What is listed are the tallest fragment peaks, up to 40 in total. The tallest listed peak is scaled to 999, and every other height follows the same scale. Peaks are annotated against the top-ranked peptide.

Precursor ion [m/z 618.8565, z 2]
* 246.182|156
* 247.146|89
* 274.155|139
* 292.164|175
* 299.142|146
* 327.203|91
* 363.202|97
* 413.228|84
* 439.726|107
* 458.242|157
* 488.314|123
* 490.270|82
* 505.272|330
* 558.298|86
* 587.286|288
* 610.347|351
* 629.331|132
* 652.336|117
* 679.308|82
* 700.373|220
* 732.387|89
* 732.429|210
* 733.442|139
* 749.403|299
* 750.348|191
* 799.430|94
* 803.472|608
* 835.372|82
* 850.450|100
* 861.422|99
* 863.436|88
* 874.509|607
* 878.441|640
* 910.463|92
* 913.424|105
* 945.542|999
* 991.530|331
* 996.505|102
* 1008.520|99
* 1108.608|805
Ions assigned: y9 at 945.54; y10 at 1108.61; b8 at 878.44; y7 at 803.47; y8 at 874.51; precursor-NH3++ at 610.35; b9 at 991.53; b5 at 505.27; b7 at 749.40; y6 at 732.43; b2 at 292.16; y2 at 246.18; b2-H2O at 274.16; y4 at 488.31; b8++ at 439.73; a8 at 850.45; b8-NH3 at 861.42; b3 at 363.20; internal AAAL at 327.20; b7-NH3 at 732.39
Candidates, best first: {"KYAAALMEIVK": 0.99}
Formula: C57H97N13O15S
Error: +3.0 ppm
Bonds covered: 8 of 10
Order not fixed by the main ion series: L6-M7, V10-K11

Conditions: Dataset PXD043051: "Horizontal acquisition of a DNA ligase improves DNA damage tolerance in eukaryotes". The material is from Adineta vaga. The sample: material: whole animal soluble protein extract. Proteins were cut into peptides with trypsin. The instrument in this experiment was timsTOF Pro.